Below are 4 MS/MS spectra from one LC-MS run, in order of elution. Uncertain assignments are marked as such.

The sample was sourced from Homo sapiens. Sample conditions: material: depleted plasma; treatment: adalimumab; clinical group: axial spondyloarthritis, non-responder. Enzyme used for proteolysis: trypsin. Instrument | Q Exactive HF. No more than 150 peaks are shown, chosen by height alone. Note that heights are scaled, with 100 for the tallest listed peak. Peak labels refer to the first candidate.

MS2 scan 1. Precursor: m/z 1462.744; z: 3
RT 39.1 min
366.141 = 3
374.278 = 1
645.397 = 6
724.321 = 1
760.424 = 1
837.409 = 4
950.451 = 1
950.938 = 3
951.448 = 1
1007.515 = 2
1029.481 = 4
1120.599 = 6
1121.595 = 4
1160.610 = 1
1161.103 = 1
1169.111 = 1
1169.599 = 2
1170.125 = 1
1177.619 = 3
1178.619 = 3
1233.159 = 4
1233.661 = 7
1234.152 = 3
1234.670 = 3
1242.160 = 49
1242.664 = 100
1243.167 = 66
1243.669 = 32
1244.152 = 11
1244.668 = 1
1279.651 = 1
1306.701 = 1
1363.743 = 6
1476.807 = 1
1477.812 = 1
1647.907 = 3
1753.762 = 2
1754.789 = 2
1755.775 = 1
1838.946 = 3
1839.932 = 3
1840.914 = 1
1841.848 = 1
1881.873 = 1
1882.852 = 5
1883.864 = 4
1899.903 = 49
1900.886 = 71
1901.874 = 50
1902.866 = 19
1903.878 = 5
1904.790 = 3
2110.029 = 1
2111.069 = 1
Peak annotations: 724.321 (y6); 837.409 (b15++)
Sequences that fit: {"TLM(+15.99)GVDPGYKHGC(+57.02)KLAIISPTSQILHTDVVYLHC(+57.02)GQGFR as its M+1 isotope": "long shot, 30%", "C(+57.02)QEEEKPVVIHSPGFYTGKPGYKLC(+57.02)M(+15.99)RLHLQLPTAQR as its M+2 isotope": "long shot, 15%", "C(+57.02)QEEEKPVVIHSPGFYTGKP(+15.99)GYKLC(+57.02)MRLHLQLPTAQR as its M+2 isotope": "long shot, 10%", "another sequence or form": "toss-up, 45%"}

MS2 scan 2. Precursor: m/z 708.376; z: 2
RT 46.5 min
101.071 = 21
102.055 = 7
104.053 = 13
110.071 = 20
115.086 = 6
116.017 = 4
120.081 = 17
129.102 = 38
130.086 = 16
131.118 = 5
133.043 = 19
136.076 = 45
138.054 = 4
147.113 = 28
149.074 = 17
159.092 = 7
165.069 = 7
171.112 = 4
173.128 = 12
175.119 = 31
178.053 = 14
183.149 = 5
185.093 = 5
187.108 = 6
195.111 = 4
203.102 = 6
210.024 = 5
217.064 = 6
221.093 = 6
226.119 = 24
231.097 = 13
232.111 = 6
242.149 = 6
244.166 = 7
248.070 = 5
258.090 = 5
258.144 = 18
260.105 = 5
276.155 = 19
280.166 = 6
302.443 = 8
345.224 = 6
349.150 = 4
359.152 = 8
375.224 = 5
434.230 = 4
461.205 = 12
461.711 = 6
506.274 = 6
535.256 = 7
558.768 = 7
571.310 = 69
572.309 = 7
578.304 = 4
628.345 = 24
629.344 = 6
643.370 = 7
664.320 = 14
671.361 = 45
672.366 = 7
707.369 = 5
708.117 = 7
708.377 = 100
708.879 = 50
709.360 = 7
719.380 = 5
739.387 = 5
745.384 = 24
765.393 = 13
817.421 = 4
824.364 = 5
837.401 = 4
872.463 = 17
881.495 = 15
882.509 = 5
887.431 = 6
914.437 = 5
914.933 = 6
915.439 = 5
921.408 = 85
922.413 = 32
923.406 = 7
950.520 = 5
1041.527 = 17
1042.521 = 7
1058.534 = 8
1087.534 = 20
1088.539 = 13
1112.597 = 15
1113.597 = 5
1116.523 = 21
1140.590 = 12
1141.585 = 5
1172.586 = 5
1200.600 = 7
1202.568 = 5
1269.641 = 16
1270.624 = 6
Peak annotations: 147.113 (y1); 276.155 (y2); 375.224 (y3); 535.256 (y4); 745.384 (y6); 671.361 (b5); 881.495 (b7); 1041.527 (b8); 1140.590 (b9); 1269.641 (b10); 129.102 (y1-H2O); 130.086 (y1-NH3); 258.144 (y2-H2O); 643.370 (a5); 1112.597 (a9); 708.377 (precursor++); 101.071 (immonium Q); 102.055 (immonium E); 133.043 (immonium C(cam)); 159.092 (immonium W); 672.366 (b5 iso1); 708.879 (precursor++ iso1); 1042.521 (b8 iso1); 1113.597 (a9 iso1); 1141.585 (b9 iso1)
Sequences that fit: {"RWQSIPLC(+57.02)VEK": "near certain, 99%"}
Mods: carbamidomethylation on C8 | Backbone bonds with an ion: 5 of 10 | Protein's organism: Homo sapiens | Peptide ends: one end was not made by the enzyme

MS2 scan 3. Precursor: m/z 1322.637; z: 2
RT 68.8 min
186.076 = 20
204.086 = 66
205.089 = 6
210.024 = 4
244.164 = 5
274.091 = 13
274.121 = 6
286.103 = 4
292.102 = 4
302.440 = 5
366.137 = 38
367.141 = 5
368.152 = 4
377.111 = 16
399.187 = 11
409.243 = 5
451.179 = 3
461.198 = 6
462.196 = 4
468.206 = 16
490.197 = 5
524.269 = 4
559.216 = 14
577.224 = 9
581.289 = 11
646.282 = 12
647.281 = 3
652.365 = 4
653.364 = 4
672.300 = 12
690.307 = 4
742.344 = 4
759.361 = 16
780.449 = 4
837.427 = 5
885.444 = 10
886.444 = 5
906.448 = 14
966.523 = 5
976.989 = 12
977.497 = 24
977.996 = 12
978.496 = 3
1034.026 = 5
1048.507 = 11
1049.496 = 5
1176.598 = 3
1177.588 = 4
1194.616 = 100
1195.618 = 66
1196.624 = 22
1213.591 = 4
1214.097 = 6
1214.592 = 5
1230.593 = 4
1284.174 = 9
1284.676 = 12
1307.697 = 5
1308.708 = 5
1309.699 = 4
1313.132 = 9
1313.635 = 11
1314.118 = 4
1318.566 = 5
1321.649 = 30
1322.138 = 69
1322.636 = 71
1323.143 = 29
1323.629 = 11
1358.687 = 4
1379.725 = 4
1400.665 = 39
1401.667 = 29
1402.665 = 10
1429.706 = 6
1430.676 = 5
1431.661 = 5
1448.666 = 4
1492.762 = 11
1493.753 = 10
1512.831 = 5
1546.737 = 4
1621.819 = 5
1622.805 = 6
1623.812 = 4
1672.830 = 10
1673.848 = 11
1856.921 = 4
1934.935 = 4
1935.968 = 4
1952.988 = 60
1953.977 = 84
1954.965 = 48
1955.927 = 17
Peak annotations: 409.243 (y3); 524.269 (y4); 652.365 (y5); 780.449 (y6); 966.523 (y8); 1194.616 (y10); 1307.697 (y11); 1492.762 (y13); 1621.819 (y14); 1952.988 (y17); 976.989 (y17++); 1213.591 (y21++); 377.111 (b3); 490.197 (b4); 577.224 (b5); 690.307 (b6); 1448.666 (b13); 1176.598 (y10-H2O); 1177.588 (y10-NH3); 1934.935 (y17-H2O); 1935.968 (y17-NH3); 559.216 (b5-H2O); 672.300 (b6-H2O); 1318.566 (b12-NH3); 1430.676 (b13-H2O); 1431.661 (b13-NH3); 462.196 (a4); 1313.132 (precursor-NH3++); 461.198 (internal PSFE); 646.282 (internal PSFENA); 647.281 (internal PSFENA iso1); 653.364 (y5 iso1); 977.497 (y17++ iso1); 977.996 (y17++ iso2); 978.496 (y17++ iso3); 1195.618 (y10 iso1); 1196.624 (y10 iso2); 1214.097 (y21++ iso1); 1214.592 (y21++ iso2); 1308.708 (y11 iso1); 1313.635 (precursor-NH3++ iso1); 1493.753 (y13 iso1); 1953.977 (y17 iso1); 1954.965 (y17 iso2)
Sequences that fit: {"TDC(+57.02)LSLPSFENAIPMGEKKDVYK as its M+2 isotope": "very likely, 85%", "TDC(+57.02)LSLPSFEN(+0.98)AIPMGEKKDVYK as its M+1 isotope": "long shot, 5%"}
A deamidated peptide is hard to tell from a heavier isotope of the unmodified one.
Mods: carbamidomethylation on C3 | Backbone bonds with an ion: 14 of 22 | Protein's organism: Homo sapiens

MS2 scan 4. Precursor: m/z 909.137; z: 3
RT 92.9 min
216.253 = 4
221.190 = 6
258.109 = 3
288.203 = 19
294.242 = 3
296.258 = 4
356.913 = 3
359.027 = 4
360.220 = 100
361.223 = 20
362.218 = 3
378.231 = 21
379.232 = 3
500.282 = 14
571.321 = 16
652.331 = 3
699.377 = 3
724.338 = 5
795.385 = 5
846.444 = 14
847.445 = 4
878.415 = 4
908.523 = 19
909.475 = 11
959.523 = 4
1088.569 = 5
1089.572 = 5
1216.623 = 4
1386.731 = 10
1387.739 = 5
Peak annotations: 288.203 (y2); 500.282 (y4); 571.321 (y5); 699.377 (y6); 846.444 (y7); 959.523 (y8); 1088.569 (y9); 1216.623 (y10); 1386.731 (y12); 724.338 (b6); 795.385 (b7); 878.415 (b8-H2O); 258.109 (internal QE); 847.445 (y7 iso1); 1089.572 (y9 iso1); 1387.739 (y12 iso1)
Sequences that fit: {"HQMDLVATLSQ(+0.98)LGLQELFQAPDLR as its M+1 isotope": "very likely, 90%"}
Mods: deamidation on Q11 | Backbone bonds with an ion: 11 of 23 | Protein's organism: Homo sapiens